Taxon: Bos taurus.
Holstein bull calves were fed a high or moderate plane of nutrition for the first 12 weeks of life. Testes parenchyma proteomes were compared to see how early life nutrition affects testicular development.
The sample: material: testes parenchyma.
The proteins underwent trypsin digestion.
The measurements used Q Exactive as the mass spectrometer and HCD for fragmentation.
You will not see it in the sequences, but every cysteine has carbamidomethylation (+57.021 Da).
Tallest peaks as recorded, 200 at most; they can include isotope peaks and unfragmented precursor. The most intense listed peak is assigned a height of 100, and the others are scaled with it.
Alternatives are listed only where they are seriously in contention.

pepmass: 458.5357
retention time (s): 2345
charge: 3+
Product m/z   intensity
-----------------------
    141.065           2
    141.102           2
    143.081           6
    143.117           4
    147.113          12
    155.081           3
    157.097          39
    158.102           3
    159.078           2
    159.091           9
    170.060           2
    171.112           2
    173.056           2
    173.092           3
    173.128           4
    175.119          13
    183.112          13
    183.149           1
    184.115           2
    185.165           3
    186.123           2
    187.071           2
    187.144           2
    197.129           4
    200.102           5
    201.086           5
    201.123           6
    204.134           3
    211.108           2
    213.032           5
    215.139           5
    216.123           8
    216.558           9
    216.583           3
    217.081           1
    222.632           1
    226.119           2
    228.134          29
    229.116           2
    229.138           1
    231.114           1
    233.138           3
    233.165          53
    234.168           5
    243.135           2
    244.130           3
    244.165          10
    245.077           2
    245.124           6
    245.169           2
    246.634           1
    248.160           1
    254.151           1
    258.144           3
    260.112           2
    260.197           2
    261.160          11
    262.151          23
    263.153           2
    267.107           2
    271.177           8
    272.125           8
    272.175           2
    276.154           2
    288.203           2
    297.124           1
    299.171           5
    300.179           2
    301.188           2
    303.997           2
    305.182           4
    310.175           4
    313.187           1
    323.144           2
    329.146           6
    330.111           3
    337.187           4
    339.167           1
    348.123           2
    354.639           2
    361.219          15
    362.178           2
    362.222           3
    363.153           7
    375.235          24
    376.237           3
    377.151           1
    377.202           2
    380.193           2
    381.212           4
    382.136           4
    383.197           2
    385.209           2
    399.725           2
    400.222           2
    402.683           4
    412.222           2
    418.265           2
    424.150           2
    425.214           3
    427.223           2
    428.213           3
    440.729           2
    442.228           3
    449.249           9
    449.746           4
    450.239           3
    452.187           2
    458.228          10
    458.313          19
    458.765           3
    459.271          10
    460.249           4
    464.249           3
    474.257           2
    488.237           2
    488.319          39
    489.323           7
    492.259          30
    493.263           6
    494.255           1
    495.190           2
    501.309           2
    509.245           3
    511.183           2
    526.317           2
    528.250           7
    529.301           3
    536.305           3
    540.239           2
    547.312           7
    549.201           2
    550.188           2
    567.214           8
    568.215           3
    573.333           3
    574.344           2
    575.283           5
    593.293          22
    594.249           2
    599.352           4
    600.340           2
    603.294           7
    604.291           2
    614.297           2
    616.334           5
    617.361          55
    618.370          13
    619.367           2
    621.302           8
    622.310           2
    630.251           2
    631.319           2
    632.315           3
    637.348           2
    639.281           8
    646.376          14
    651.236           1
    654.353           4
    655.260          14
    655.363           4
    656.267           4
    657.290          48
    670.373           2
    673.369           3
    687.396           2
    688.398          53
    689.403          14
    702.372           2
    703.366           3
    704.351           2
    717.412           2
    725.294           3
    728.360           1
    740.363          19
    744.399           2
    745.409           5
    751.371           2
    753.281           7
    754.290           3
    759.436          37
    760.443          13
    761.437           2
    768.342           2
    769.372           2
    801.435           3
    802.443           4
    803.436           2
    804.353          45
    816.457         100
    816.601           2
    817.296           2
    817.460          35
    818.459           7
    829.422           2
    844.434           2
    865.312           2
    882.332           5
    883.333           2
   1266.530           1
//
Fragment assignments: y1+ +R (175.12) | y2+ +S (262.15) | y3+ +V (361.22) | y4+ +M (492.26) | y4++ (246.63) | y5+ +E (621.30) | b3+ +ANH (323.14) | b4+ +E (452.19) | b5+ +D (567.21) | b6++ +W (377.15) | b7+ +E (882.33) | y2-NH3+ (245.12) | y5-H2O+ (603.29) | b5-H2O+ (549.20) | b5-NH3+ (550.19) | b7-NH3+ (865.31) | imm W (159.09) | y2+ M+1 (263.15) | y3+ M+1 (362.22) | y4+ M+1 (493.26) | b5+ M+1 (568.22) | y5+ M+1 (622.31) | b7+ M+1 (883.33)
Best candidate: ANHEDWEMVSR - probable, 90%
PTMs: none
Formula: C57H84N18O20S
Calculated mass: 1372.5830 Da
Matched intensity: 11%
Likely interfering peptide: DGVVEITGK (2+, m/z 459.25): y1+ (147.11) | b2+ (173.06) | y2+ (204.13) | b3+ (272.13) | y3+ (305.18) | y4+ (418.27) | y5+ (547.31) | y6+ (646.38)